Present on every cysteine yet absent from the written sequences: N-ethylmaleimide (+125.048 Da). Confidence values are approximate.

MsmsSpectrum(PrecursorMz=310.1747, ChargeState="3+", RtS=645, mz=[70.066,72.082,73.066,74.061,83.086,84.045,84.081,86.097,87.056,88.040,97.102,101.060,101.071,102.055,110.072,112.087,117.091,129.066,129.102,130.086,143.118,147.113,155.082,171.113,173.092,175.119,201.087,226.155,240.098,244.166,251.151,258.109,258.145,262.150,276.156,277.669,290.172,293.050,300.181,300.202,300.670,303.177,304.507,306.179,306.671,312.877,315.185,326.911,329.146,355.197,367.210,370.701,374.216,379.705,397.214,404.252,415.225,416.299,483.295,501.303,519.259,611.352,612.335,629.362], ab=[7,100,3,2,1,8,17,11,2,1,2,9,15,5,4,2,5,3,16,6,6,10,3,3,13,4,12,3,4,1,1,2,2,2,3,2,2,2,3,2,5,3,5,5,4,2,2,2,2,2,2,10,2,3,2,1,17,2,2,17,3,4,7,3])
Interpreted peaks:
| m/z | ion |
|---|---|
| 147.113 | y1 +K |
| 74.061 | y1(2+) |
| 276.156 | y2 +E |
| 404.252 | y3 +K |
| 501.303 | y4 +P |
| 629.362 | y5 +Q |
| 315.185 | y5(2+) |
| 379.705 | y6(2+) +E |
| 415.225 | y7(2+) +A |
| 171.113 | b2 +VA |
| 129.102 | y1-18 |
| 130.086 | y1-17 |
| 258.145 | y2-18 |
| 483.295 | y4-18 |
| 611.352 | y5-18 |
| 612.335 | y5-17 |
| 306.179 | y5-18(2+) |
| 306.671 | y5-17(2+) |
| 370.701 | y6-18(2+) |
| 143.118 | a2 |
| 173.092 | internal AE-28 |
| 201.087 | internal AE |
| 226.155 | internal PK |
| 240.098 | internal EQ-18 |
| 258.109 | internal EQ |
| 329.146 | internal AEQ |
| 355.197 | internal PKE |
| 70.066 | imm(P) |
| 72.082 | imm(V) |
| 84.045 | imm(E-18) |
| 84.081 | imm(K-17) |
| 101.071 | imm(Q) |
| 102.055 | imm(E) |
Ranked matches:
  VAEQPKEK (confidence 0.99)
Modified residues: none
Molecular formula: C40H69N11O14
Theoretical neutral mass: 927.5025 Da
Mass error: -0.3 ppm
Explained intensity: 77%
Cleavages seen: 7 of 7
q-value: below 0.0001
Residues whose order the peaks leave open: none

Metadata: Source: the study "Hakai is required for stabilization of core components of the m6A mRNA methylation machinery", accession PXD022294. The sample was sourced from Drosophila melanogaster. Recorded for this sample: strain: S2R+; material: cells; genotype: control knockdown (lacZ dsRNA). Proteins were digested with trypsin. Tandem mass spectra were obtained on Q Exactive Plus by means of HCD fragmentation.